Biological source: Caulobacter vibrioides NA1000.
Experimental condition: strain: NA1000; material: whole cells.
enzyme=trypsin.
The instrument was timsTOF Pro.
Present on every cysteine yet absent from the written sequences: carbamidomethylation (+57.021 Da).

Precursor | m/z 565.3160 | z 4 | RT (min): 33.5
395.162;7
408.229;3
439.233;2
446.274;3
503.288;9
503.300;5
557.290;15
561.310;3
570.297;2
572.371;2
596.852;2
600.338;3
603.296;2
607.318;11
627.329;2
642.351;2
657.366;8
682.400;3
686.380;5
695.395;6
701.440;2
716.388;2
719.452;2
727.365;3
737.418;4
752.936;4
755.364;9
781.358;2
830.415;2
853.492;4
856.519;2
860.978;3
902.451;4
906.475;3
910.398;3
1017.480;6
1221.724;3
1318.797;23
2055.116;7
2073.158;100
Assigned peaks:
y4 446.274
y5 503.288
y6 600.338
y7 657.366
y9 853.492
y12 1221.724
y13 1318.797
y15²⁺ 752.936
y17²⁺ 860.978
y20 2073.158
y20-H2O 2055.116
Ranking:
1) GQPVRDTGEPIRVPVGPGTLGR (90%)
Mods: none
Molecular formula: C97H164N32O30
Bonds covered: 10 of 21
Protein match: ATP synthase subunit beta (atpD, Q9A2V9)
Measured neutral mass: 2257.235 Da
Order taken from the database: G1-Q2, P3-R5, D6-T7, G8-E9, I11-V13, P14-V15, T19-R22